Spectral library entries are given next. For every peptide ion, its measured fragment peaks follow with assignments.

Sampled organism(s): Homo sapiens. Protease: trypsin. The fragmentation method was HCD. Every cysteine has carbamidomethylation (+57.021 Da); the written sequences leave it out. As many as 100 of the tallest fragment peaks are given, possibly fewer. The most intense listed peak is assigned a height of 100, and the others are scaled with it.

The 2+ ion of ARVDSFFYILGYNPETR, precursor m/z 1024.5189
159.092 7
169.098 9
169.446 6
175.119 31 y1
196.183 6
198.149 7
211.118 10 b2-NH3
226.116 8
227.104 8 int(PE)
228.146 8 b2
262.509 7
276.166 54 y2
288.202 9
301.187 10
375.938 8
380.290 19
442.240 100 b4
463.650 8
485.233 11 y4-NH3
503.743 8
531.906 10
542.296 13
548.297 32
560.287 14
562.313 11
590.310 9
794.353 10
803.111 17
836.388 34 y7
946.479 11
949.490 15
969.546 11
970.569 12
1015.499 20 p-H2O^2+
1062.552 15 y9
1099.557 20 b9
1195.647 13
1212.638 13 b10
1214.574 15
1225.630 14 y10
1226.616 12
1332.272 50
1372.689 18 y11
1519.779 18
1546.766 30 b13
1547.744 14
1606.783 59 y13
1607.773 68
1772.867 38 b15
1773.870 46 b15 iso1
1820.886 12 y15
Confidence in the match: 0.99

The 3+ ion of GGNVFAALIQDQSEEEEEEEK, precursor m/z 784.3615
101.071 14 Imm-Q
115.050 6 b2
120.081 47 Imm-F
133.061 9
147.113 8 y1
185.128 9 int(AL)
199.180 8
211.144 12
229.094 40 b3
242.150 21 int(IQ)
244.093 17 int(QD)
246.662 6
256.166 13 int(AAL)
259.094 6 int(EE)
276.137 15
283.141 9
290.151 17 int(FAA)
300.167 40 a4
324.229 11
328.163 27 b4
341.147 6
355.128 7
357.177 10 int(IQD)
372.153 7 int(QDQ)
387.189 6 y3-H2O
395.265 8
403.236 19 int(FAAL)
405.199 8 y3
416.186 6
430.208 15
447.236 6 a5
458.203 10 b5-NH3
471.301 6
475.231 7 b5
488.324 6
492.318 41
501.247 13
509.272 28
516.319 9
534.243 17 y4
546.267 11 b6
563.358 9
564.301 6
572.280 10
599.354 10
600.280 20 b7-NH3
617.304 14 b7
636.337 22
663.286 21 y5
677.389 8
685.368 6
685.685 6
694.438 7
702.030 6
711.206 6
713.363 21 b8-NH3
716.300 6
730.388 22 b8
734.312 11
737.286 7
745.794 24 y12-H2O^2+
754.804 17 y12^2+
755.296 9
792.326 25 y6
805.456 12
808.451 12
811.352 9 y13^2+
811.841 10
826.453 6 b9-NH3
843.481 8 b9
846.472 11
872.460 6
903.361 8 y7-H2O
920.477 8
921.367 34 y7
944.450 12
959.548 15
960.566 7
977.845 6
1017.537 100
1050.415 29 y8
1057.534 8
1137.445 58 y9
1145.604 10
1237.606 6
1248.469 7 y10-NH3
1265.495 12 y10
1266.527 6
1292.666 6
1362.497 6
1380.529 40 y11
1382.571 6
1491.569 8 y12-NH3
1508.585 11 y12
1510.675 8
1616.438 22
1790.569 10
1812.765 9
1910.729 19
1945.560 7
Confidence in the match: 0.99

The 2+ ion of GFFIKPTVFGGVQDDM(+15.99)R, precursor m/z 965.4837
136.075 2
138.054 1
147.112 4
169.133 1
171.112 2
175.119 8 y1
177.102 3 a2
185.164 1
197.128 2
201.086 3
205.096 15 b2
213.161 2
216.098 2
226.118 2
226.154 3 int(KP)
228.134 1 int(VQ)
233.164 7 int(FI-CO)
242.186 14 int(IK)
244.166 8
246.155 2
256.129 2
258.156 8 y2-CH4SO
261.159 1 int(FI)
280.164 1 int(PTV-H2O)
298.177 1 int(PTV)
307.143 16
322.153 18 y2
330.130 2
352.165 100 b3
359.137 4
373.182 2 y3-CH4SO
374.213 2
437.181 6 y3
437.251 7 b8-NH3^2+
458.207 1
464.161 1
465.249 12 b4
502.275 4
513.314 4
601.236 6
615.361 8
619.246 5
669.310 2 y12^2+
690.394 2 b6
701.360 7 y13-CH4SO^2+
709.293 2
728.446 2
731.345 9
732.358 2
733.357 12 y13^2+
738.370 1
765.355 7
786.409 1
789.907 2 y14^2+
799.484 2
829.383 4 y8-CH4SO
844.396 5
853.442 1
870.457 2
878.441 7
887.440 1
890.513 1 b8
893.383 5 y8
927.537 5
933.483 21 p-CH4SO^2+
948.423 1
955.972 1
956.469 5 p-H2O^2+
976.443 7 y9-CH4SO
977.460 2
998.578 4
1012.473 5
1016.484 2
1040.443 7 y9
1051.551 15
1076.467 9
1126.583 1
1130.597 2
1139.511 2 y10
1144.576 2
1164.635 2
1176.580 1
1213.662 2
1226.562 2
1240.576 4 y11
1273.615 67 y12-CH4SO
1290.556 2
1319.599 2 y12-H2O
1320.609 4
1337.614 65 y12
1339.651 2
1343.701 2
1401.711 8 y13-CH4SO
1410.651 2
1465.719 6 y13
1471.764 3
1493.776 2 b14
1524.740 2
1608.813 2 b15
1609.819 2 b15 iso1
Confidence in the match: 0.99

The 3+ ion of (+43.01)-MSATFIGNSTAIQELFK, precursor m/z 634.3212
143.118 17
147.113 31 y1
153.066 12
158.472 9
172.071 20
173.128 19
175.119 61
187.144 29
197.129 13
201.123 29
202.082 14
220.823 15
234.089 20 a2
242.114 18
242.149 26
244.094 21
244.278 13
247.118 15
258.109 14
261.158 13
262.085 25 b2
268.846 25
288.204 27
294.181 26 y2
313.189 15 int(AIQ)
329.181 22
355.198 16
357.176 34
367.233 20
371.192 26 int(IQE)
389.183 17
427.257 16
456.594 18
467.708 17
484.264 16
520.273 32
536.310 32 y4
564.883 83
564.981 54
581.239 53 b5
620.610 21
644.370 27
647.341 33 y5-NH3
664.367 35 y5
665.833 21
729.426 27
743.434 19
777.449 100 y6
792.448 20
799.429 98
828.492 90
848.487 98 y7
858.472 96
859.464 24
949.543 70 y8
950.527 28
956.560 62
1458.523 21
1572.113 23
Confidence in the match: 0.98